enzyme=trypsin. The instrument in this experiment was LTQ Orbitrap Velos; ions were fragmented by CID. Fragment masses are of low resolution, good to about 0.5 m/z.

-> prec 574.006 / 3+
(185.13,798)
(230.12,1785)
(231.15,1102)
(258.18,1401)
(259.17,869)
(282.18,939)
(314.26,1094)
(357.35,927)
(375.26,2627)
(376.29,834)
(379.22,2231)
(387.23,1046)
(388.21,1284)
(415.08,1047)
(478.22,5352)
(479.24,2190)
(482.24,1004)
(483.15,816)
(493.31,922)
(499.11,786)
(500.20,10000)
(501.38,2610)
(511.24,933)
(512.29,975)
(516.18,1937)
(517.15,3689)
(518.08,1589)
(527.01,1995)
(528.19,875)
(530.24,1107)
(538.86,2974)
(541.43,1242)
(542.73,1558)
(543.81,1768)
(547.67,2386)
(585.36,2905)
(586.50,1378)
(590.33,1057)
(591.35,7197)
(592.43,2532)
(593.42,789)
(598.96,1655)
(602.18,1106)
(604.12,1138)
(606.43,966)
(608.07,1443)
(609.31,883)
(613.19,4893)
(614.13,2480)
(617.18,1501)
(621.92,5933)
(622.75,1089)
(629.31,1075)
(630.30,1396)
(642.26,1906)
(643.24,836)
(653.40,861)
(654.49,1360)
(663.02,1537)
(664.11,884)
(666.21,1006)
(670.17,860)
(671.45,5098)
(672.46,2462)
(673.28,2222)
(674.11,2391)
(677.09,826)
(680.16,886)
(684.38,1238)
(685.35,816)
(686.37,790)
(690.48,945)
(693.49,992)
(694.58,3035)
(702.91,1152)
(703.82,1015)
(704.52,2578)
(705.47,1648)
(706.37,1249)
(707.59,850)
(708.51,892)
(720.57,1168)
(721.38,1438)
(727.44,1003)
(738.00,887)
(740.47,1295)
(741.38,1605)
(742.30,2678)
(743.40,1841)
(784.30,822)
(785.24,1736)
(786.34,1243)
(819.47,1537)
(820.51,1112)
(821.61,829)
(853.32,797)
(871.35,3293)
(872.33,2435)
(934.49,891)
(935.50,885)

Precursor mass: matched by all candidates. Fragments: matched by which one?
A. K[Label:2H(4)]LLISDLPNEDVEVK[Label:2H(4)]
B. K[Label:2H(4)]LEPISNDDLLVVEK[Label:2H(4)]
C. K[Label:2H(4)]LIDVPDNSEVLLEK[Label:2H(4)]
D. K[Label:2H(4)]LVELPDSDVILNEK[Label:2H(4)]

Answer: B

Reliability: secure, 99%
Explained peaks: [(500.20, "b9-H2O++ or b9-NH3++"), (591.35, "y5"), (621.92, "b11++"), (478.22, "y4"), (671.45, "b12++"), (585.36, "b5"), (375.26, "b3"), (704.52, "y6"), (592.43, "y5 iso1"), (379.22, "y3"), (479.24, "y4 iso1"), (819.47, "y7"), (586.50, "b5 iso1"), (934.49, "y8"), (738.00, "y13++"), (376.29, "b3 iso1")]